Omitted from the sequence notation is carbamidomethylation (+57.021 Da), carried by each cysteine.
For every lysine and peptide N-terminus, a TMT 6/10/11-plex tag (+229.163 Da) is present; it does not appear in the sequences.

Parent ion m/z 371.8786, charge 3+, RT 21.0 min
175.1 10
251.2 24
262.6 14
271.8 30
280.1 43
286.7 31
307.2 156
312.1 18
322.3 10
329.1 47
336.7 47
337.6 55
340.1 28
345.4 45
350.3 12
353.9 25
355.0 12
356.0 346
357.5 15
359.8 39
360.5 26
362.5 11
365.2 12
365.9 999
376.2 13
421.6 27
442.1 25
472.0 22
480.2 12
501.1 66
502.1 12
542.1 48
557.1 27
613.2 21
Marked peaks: 251.2 y4++ | 286.7 y5++ | 307.2 b5++ | 356.0 a2+ | 421.6 b7++ | 501.1 y4+ | 502.1 y4+ isotope | 542.1 b4+ | 613.2 b5+
Possible sequences: {"PGSAAQTPR": "98%"}
Chemical formula: C44[13C]4H81N14[15N]O15 | Precursor mass error: -0.1 ppm | Explained intensity: 31% | Bond coverage: 3 of 8 | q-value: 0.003 | Protein match: Dihydropyrimidinase-related protein 1 (Crmp1, Q6P1J1) | Taxon: Mus musculus | Order not shown by the fragments: P1-A4, Q6-T7, P8-R9

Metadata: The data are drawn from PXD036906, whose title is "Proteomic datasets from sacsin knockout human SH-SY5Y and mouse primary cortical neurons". Species: Mus musculus. The proteins underwent trypsin digestion. Precursors were fragmented using CID. Fragment tolerance: 0.5 m/z.